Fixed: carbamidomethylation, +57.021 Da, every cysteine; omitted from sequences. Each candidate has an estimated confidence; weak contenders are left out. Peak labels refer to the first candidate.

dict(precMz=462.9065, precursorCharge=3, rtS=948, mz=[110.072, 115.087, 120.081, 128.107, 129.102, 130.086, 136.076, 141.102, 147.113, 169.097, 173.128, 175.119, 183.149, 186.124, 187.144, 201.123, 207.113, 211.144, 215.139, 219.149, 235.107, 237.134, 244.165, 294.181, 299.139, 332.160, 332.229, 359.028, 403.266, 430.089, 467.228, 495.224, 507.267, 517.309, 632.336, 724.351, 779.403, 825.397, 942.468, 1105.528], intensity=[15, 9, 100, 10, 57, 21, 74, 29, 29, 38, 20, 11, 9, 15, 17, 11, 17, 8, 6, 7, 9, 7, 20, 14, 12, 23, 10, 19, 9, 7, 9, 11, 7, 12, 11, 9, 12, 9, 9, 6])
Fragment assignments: 120.081: immonium F, 136.076: immonium Y, 129.102: y1-H2O, 169.097: int. PA, 141.102: int. PA-CO, 147.113: y1, 332.160: int. PAY, 130.086: y1-NH3, 207.113: int. AY-CO, 186.124: int. GK, 779.403: y7, 517.309: y5, 495.224: int. PAYY, 632.336: y6, 332.229: y3, 403.266: y4, 942.468: y8, 235.107: int. AY, 183.149: a2, 211.144: b2, 1105.528: y9
Rank 1: IPAYYFDNAGKK
Match probability: 99%
Mods: none
Precursor mass error: -0.2 ppm
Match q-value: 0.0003
Precursor neutral mass: 1385.698 Da

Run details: Peptides were produced with trypsin as the protease. Recorded with HCD fragmentation (instrument: Q Exactive).